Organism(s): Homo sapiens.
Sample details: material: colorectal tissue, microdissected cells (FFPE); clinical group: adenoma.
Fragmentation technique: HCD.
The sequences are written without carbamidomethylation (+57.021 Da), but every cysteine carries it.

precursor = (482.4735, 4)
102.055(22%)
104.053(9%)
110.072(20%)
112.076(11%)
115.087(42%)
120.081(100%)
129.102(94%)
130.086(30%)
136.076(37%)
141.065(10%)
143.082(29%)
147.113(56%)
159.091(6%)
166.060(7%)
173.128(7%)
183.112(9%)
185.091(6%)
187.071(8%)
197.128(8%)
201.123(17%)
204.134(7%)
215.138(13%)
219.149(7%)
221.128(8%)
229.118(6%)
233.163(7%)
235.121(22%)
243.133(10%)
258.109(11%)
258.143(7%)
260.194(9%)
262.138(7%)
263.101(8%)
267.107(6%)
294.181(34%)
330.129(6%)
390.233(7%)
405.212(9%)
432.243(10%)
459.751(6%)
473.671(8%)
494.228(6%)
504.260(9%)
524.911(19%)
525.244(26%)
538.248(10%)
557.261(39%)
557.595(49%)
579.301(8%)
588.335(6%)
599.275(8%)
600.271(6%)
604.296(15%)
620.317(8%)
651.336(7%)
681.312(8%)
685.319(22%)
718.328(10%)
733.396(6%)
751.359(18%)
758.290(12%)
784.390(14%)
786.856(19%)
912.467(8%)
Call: AADPHECYAKVFDEFK
Probability correct: 0.99
Chemical formula: C87H123N21O27S; Mass error: +1.6 ppm; Share of listed intensity explained: 70%; Source protein: Albumin (ALB, P02768); Position in protein: 387-402
Fragment annotation: 120.081 = Imm-F; 129.102 = y1-18; 147.113 = y1; 557.595 = y13^3+i; 115.087 = a2; 557.261 = y13^3; 136.076 = Imm-Y; 294.181 = y2; 130.086 = y1-17; 143.082 = b2; 525.244 = y12^3+i; 685.319 = y5; 235.121 = PH internal; 102.055 = Imm-E; 110.072 = Imm-H; 524.911 = y12^3; 786.856 = y12^2; 784.390 = y6; 758.290 = PHECYA internal; 258.109 = b3; 538.248 = y4; 718.328 = y11^2; 405.212 = y3-18; 187.071 = AD internal; 263.101 = FD internal; 267.107 = HE internal